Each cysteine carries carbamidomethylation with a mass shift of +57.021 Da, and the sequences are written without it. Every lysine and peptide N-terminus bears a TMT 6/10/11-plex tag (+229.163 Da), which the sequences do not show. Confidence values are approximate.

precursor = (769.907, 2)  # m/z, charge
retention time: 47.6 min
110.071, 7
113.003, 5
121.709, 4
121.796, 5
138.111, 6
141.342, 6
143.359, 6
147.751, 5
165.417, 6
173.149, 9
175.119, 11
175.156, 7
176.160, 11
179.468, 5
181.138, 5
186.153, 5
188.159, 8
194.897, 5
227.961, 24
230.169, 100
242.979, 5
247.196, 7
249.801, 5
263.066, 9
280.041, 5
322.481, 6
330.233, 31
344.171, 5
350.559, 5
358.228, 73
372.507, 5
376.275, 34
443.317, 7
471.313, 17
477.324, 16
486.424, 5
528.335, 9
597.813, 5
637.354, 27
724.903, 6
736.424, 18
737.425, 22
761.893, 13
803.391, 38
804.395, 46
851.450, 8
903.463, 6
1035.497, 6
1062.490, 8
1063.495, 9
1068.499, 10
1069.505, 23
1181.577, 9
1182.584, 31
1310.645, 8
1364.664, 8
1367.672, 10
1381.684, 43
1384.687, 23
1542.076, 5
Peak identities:
230.169	intact tag
358.228	b1
803.391	b5
376.275	y1
330.233	a1
637.354	y3
736.424	y4
471.313	b2
477.324	y2
1068.499	y7
1181.577	y8
528.335	b3
1063.495	b7 isotope
1062.490	b7
851.450	y5
443.317	a2
Likeliest peptide: QLGCDVCTK
Probability: 0.99
Chemical formula: C58[13C]8H113N15[15N]2O20S2 | Backbone bonds with an ion: 8 of 8 | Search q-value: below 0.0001 | From protein: UPAR/Ly6 domain-containing protein bero (bero, Q9VII1) | Protein's organism: Drosophila melanogaster | Residues whose order the peaks leave open: none

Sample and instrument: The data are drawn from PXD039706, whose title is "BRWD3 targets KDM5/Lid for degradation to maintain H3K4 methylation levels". The sample material stems from Drosophila melanogaster. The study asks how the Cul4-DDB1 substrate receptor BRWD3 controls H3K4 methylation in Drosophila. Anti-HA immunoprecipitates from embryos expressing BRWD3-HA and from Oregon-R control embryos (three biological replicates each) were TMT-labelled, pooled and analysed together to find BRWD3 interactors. 18-24 h embryos lysed in NP40 buffer; anti-HA magnetic bead IP; methanol/chloroform precipitation, trypsin digestion, TMT10plex labelling, pooled; MudPIT (C18/SCX) nanoLC-MS/MS with data-dependent HCD on Orbitrap. Recorded for this sample: material: embryos; time: 18-24 h after egg laying; extract: anti-HA immunoprecipitation; mixed conditions: BRWD3-HA IP and Oregon-R control IP, 3 replicates each. Proteins were subjected to digestion with trypsin. How were the spectra acquired? On Orbitrap Fusion, using HCD.